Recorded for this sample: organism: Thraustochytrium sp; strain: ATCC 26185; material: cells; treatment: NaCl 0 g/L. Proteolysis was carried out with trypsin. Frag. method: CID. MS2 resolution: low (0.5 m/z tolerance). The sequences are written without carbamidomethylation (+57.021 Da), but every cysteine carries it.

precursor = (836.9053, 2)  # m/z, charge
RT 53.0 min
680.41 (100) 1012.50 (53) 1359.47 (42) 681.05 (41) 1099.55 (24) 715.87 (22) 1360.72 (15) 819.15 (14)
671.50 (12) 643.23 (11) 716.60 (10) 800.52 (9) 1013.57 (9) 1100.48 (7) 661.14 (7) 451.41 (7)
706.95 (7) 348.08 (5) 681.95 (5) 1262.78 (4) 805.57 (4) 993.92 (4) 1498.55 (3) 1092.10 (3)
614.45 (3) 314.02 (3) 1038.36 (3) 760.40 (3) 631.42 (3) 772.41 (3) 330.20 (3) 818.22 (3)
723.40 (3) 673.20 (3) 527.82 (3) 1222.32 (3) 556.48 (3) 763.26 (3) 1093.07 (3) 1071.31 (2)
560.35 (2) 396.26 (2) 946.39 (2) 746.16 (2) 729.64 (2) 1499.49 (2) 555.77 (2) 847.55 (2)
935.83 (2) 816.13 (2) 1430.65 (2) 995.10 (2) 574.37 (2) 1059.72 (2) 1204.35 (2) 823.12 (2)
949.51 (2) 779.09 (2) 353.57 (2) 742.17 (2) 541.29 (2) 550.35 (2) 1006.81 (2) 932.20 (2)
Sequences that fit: {"ELAPYSPDWYYIR": "99%"}
Chemical formula: C81H109N17O22; Calculated monoisotopic mass: 1671.7933 Da; Precursor error: +1.6 ppm; Precursor neutral mass: 1671.796 Da; Stretches of unproven order: P7-D8, Y11-I12
Peak identities: 314.02 -> b3; 451.41 -> y3; 556.48 -> b5-H2O; 614.45 -> y4; 643.23 -> b6-H2O; 671.50 -> y10-H2O^2; 680.41 -> y10^2; 715.87 -> y11^2; 772.41 -> y12^2; 800.52 -> y5; 1012.50 -> y7; 1013.57 -> y7 M+1; 1099.55 -> y8; 1100.48 -> y8 M+1; 1262.78 -> y9; 1359.47 -> y10; 1498.55 -> b12; 1499.49 -> b12 M+1